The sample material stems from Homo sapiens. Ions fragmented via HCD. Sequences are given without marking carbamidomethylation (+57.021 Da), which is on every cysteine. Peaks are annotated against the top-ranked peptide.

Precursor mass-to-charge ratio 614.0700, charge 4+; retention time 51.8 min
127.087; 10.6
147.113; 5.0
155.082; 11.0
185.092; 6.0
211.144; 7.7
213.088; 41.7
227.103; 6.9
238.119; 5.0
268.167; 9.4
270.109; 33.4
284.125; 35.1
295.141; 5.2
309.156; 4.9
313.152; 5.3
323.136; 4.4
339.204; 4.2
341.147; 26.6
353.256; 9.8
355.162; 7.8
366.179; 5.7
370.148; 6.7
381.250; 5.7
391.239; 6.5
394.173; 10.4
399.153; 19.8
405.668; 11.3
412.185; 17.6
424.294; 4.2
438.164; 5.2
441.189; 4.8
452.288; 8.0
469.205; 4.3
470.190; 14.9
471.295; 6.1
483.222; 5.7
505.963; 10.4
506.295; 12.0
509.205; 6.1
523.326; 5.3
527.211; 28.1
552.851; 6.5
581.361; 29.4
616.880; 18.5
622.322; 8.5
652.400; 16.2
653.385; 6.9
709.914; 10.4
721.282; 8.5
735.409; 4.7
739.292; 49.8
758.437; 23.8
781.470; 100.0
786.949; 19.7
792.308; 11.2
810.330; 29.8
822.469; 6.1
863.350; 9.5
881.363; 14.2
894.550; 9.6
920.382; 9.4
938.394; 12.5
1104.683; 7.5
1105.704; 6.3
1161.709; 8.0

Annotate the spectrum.
147.113,y1
471.295,y4
781.470,y7
391.239,y7++
894.550,y8
1104.683,y10
552.851,y10++
1161.709,y11
581.361,y11++
616.880,y12++
652.400,y13++
709.914,y14++
758.437,y15++
505.963,y15+++
786.949,y16++
822.469,y17++
227.103,b2
284.125,b3
399.153,b4
470.190,b5
527.211,b6
739.292,b8
810.330,b9
881.363,b10
938.394,b11
509.205,b6-H2O
721.282,b8-H2O
863.350,b10-H2O
920.382,b11-H2O
127.087,internal GP-CO
155.082,internal GP
185.092,internal PD-CO
211.144,internal PL
213.088,internal PD
268.167,internal GPL
270.109,internal GPD
339.204,internal AGPL
341.147,internal DAGP
355.162,internal PDAA
381.250,internal GPLL
412.185,internal PDAAG
506.295,y15+++ 13C

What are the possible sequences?
1. PEGDAGPDAAGPDAAGPLLPGRPQVK | high, 99%

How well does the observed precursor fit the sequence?
Calculated m/z: 614.0659; error: +6.6 ppm.